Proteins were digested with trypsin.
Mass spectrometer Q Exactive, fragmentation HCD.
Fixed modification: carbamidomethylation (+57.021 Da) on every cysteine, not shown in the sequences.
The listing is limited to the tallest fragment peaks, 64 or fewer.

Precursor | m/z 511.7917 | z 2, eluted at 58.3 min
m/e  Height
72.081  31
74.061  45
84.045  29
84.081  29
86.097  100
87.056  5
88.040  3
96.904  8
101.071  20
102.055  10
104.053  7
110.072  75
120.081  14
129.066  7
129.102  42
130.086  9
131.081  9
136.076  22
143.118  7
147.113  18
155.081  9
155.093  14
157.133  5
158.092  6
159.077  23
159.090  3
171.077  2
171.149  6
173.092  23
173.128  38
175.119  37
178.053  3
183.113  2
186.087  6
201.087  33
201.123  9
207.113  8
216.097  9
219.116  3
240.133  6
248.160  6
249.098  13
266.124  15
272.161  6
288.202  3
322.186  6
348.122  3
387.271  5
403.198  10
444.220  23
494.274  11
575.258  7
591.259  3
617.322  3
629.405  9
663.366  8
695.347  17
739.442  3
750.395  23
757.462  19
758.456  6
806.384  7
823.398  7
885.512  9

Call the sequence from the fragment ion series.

With a charge of 2+, the precursor at m/z 511.7917 amounts to 1021.569 Da as a neutral molecule.

Here is the y series, read from the C-terminus and starting from water plus a proton (19.018):
y1 175.119: +156.101 = R
y2 288.202: +113.083 = L/I
y3 387.271: +99.069 = V
y5 629.405: +242.134 = tentatively E + L/I, or K + N, order unknown
y6 757.462: +128.057 = Q
y7 885.512: +128.050 = Q
From the end of the y ladder to the whole peptide (MH+): 137.06 = H

From these steps alone: HQQ<gap 242.134>VLR. Each L may be isoleucine.

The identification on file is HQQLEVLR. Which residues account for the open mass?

The gap of 242.134 is LE, calculated 242.127.
Calculated mass 1021.567 Da; observed 1021.569 Da.

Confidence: almost certain
Peak assignments:
72.081: imm(V)
84.045: imm(E-H2O)
86.097: imm(L/I)
101.071: imm(Q)
102.055: imm(E)
110.072: imm(H)
158.092: y1-NH3
175.119: y1
249.098: b2-NH3
266.124: b2
288.202: y2
387.271: y3
629.405: y5
739.442: y6-H2O
757.462: y6
885.512: y7